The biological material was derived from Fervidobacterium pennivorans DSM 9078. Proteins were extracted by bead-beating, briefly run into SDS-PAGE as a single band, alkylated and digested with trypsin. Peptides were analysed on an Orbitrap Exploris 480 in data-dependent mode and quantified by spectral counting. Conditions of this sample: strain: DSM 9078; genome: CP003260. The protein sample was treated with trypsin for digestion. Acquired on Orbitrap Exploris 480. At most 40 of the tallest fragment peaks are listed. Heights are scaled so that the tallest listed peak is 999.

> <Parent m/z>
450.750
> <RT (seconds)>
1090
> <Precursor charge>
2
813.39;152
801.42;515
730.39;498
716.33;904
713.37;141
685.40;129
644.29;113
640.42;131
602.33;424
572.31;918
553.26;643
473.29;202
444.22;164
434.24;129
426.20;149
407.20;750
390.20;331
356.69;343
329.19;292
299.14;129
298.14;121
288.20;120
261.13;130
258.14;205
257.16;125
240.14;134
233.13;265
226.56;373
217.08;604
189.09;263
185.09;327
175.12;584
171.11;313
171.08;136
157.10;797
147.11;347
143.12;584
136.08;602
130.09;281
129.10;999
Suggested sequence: VAQENALR (99%)
Calculated mass: 899.4825 Da
Backbone bonds with an ion: 6 of 7
Source protein: Ribosomal protein L11 methyltransferase (prmA, H9UET4)
Cleavage: one end was not made by the enzyme
Stretches of unproven order: N5-A6
Fragment ions: 143.12 [a2] | 171.11 [b2] | 175.12 [y1] | 288.20 [y2] | 356.69 [y6-18(2+)] | 473.29 [y4] | 602.33 [y5] | 713.37 [y6-17] | 730.39 [y6] | 801.42 [y7]